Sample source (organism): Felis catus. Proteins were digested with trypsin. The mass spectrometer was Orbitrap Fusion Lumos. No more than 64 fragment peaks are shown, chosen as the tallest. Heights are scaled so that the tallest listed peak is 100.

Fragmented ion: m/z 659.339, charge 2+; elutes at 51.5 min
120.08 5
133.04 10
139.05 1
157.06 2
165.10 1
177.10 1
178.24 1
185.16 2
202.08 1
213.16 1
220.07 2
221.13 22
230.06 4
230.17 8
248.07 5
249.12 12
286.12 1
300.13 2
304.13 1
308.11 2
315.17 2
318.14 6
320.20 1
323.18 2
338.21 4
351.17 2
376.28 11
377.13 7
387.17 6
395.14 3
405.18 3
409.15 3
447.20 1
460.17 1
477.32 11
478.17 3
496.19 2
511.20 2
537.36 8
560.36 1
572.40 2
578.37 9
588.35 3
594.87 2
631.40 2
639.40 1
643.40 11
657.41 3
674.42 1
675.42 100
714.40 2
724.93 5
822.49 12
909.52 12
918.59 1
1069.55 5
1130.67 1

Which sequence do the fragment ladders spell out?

The precursor ion at m/z 659.339 carries charge 2+, so its neutral mass is 1316.663 Da.

y series, read from the C-terminus, beginning at water plus a proton (19.018):
y1 376.28: +357.26 = K(+229.16)
y2 477.32: +101.04 = T
y3 578.37: +101.05 = T
y4 675.42: +97.05 = P
y5 822.49: +147.07 = F
y6 909.52: +87.03 = S
y7 1069.55: +160.03 = C(+57.02)
From the last y ion to the intact peptide (MH+): 248.12 = a mass that would fit F + T

Reading from the N-terminal end, the b series starts at a proton (1.007):
b2 249.12: +248.11 = a mass that would fit F + T
b3 409.15: +160.03 = C(+57.02)
b4 496.19: +87.04 = S

Putting the steps together: [248.11 Da]C[+57.0215]SFPTTK[+229.1629]. This is not a full sequence.

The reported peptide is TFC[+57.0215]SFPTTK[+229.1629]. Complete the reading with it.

TF accounts for the 248.11 gap (calc. 248.116).
Its calculated mass is 1316.664 Da, and the precursor gives 1316.663.

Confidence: almost certain
Marked peaks:
- y1+, 376.28
- y2+, 477.32
- y3+, 578.37
- y4+, 675.42
- y4++, 338.21
- y5+, 822.49
- y6+, 909.52
- y7+, 1069.55
- b2+, 249.12
- b3+, 409.15
- b4+, 496.19
- y3-H2O+, 560.36
- y4-H2O+, 657.41
- b4-H2O+, 478.17
- a2+, 221.13
- internal C[+57.0215]S-CO, 220.07
- internal C[+57.0215]S-H2O, 230.06
- internal C[+57.0215]S, 248.07
- internal FC[+57.0215], 308.11
- internal FC[+57.0215]S-H2O, 377.13
- internal FC[+57.0215]S, 395.14
- immonium F, 120.08
- immonium C(cam), 133.04
- intact tag, 230.17